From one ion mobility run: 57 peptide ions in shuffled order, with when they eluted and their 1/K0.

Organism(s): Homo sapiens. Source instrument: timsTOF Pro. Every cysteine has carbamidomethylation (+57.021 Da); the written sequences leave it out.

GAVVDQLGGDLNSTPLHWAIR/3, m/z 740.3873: 81.2 min, 1/K0 0.966
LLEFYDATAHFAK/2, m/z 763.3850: 63.4 min, 1/K0 1.085
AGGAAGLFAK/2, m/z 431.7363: 34.4 min, 1/K0 0.787
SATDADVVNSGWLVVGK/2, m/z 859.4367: 71.0 min, 1/K0 1.096
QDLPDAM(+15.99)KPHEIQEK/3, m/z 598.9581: 27.0 min, 1/K0 0.873
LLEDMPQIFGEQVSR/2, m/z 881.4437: 80.4 min, 1/K0 1.097
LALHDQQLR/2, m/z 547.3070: 27.9 min, 1/K0 0.900
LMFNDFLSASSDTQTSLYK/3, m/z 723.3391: 85.4 min, 1/K0 1.002
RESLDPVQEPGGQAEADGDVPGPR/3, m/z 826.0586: 45.5 min, 1/K0 0.939
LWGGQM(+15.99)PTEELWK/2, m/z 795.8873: 64.6 min, 1/K0 1.032
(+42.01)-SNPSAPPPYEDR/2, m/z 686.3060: 37.0 min, 1/K0 0.948
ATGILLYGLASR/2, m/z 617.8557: 68.6 min, 1/K0 0.947
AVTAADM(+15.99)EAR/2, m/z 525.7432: 15.3 min, 1/K0 0.847
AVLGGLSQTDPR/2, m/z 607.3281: 40.8 min, 1/K0 0.936
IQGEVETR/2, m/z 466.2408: 16.8 min, 1/K0 0.809
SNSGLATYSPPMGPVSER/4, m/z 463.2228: 49.6 min, 1/K0 0.810
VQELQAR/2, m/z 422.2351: 18.3 min, 1/K0 0.773
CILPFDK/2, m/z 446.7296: 54.1 min, 1/K0 0.793
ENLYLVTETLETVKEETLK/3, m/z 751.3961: 92.1 min, 1/K0 0.970
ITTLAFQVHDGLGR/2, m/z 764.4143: 55.7 min, 1/K0 1.080
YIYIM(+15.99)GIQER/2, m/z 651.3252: 51.7 min, 1/K0 0.960
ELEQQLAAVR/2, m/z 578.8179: 43.6 min, 1/K0 0.879
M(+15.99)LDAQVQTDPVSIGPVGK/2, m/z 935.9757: 58.8 min, 1/K0 1.137
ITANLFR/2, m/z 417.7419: 43.9 min, 1/K0 0.777
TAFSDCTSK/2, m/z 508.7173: 17.8 min, 1/K0 0.814
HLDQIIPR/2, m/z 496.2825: 35.2 min, 1/K0 0.859
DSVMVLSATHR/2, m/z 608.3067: 37.4 min, 1/K0 0.945
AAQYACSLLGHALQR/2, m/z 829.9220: 53.8 min, 1/K0 1.121
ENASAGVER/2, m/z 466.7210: 4.6 min, 1/K0 0.797
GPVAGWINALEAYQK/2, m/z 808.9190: 81.7 min, 1/K0 1.053
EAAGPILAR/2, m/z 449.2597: 31.2 min, 1/K0 0.797
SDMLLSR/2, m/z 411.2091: 34.3 min, 1/K0 0.775
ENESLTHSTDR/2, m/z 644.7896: 12.5 min, 1/K0 0.930
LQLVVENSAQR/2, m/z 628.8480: 41.5 min, 1/K0 0.962
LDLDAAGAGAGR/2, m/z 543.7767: 37.9 min, 1/K0 0.864
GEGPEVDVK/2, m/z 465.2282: 25.3 min, 1/K0 0.801
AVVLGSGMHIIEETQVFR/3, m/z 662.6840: 75.2 min, 1/K0 0.935
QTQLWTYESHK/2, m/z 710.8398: 35.2 min, 1/K0 0.980
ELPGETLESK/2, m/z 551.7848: 36.2 min, 1/K0 0.868
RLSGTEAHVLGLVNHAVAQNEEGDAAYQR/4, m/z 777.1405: 56.1 min, 1/K0 1.010
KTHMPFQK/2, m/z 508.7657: 13.0 min, 1/K0 0.839
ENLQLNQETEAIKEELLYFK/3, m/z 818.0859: 88.4 min, 1/K0 1.030
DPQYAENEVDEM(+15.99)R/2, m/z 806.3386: 28.3 min, 1/K0 1.035
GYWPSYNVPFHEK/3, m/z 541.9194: 59.2 min, 1/K0 0.831
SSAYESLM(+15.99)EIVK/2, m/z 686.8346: 61.9 min, 1/K0 0.990
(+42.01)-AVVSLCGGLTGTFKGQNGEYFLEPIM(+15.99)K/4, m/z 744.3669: 91.1 min, 1/K0 0.970
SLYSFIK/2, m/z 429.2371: 54.7 min, 1/K0 0.792
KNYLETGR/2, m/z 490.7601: 17.1 min, 1/K0 0.832
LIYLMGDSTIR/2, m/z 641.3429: 64.8 min, 1/K0 0.941
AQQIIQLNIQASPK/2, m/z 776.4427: 58.5 min, 1/K0 1.079
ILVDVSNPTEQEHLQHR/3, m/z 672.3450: 41.7 min, 1/K0 0.882
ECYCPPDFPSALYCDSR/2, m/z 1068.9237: 69.0 min, 1/K0 1.177
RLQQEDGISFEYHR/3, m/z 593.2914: 37.3 min, 1/K0 0.867
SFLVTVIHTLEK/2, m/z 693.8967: 77.9 min, 1/K0 1.022
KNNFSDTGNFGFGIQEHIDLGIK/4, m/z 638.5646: 73.3 min, 1/K0 0.924
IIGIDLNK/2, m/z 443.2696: 41.0 min, 1/K0 0.809
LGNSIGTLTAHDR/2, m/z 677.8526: 33.6 min, 1/K0 1.002